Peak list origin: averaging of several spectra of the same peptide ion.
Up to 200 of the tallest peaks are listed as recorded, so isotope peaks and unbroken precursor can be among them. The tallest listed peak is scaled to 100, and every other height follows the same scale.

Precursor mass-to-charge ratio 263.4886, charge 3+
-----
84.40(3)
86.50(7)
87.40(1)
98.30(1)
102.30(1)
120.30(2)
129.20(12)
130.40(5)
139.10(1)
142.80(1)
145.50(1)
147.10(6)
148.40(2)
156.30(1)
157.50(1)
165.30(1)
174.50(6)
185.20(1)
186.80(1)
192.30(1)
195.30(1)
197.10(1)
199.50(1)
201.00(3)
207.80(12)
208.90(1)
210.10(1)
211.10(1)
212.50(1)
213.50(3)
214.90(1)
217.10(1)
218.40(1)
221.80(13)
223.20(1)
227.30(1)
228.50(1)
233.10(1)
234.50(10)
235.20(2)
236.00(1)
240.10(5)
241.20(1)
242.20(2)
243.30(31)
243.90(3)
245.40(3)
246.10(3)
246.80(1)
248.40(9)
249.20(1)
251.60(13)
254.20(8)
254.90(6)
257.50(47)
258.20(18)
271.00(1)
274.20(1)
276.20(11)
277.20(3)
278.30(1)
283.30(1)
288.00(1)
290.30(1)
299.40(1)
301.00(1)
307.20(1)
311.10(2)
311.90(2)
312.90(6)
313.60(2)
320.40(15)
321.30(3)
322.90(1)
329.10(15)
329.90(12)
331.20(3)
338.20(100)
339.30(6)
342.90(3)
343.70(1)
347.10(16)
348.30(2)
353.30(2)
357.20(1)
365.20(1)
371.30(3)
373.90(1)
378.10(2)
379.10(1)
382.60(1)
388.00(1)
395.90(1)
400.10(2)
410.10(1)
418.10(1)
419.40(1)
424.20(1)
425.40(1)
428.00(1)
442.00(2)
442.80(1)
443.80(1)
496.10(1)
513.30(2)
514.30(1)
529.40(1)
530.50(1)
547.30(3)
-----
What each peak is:
y1 +K: 147.10
y2 +E: 276.20
y3 +A: 347.10
y5 +EA: 547.30
y6^2 +K: 338.20
b2 +LK: 242.20
b3 +E: 371.30
b4^2 +A: 221.80
y1-H2O: 129.20
b5-H2O^2: 248.40
y3-H2O or y6-H2O^2: 329.10
ID: LKEAAEK (99%)
From protein: Chaperone protein DnaK (dnaK, P0A6Y8)
Residues: 262-268
Residues the ladder does not order: none

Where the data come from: Source species: Escherichia coli. Fragmented by CID. Fragment tolerance: 0.5 m/z.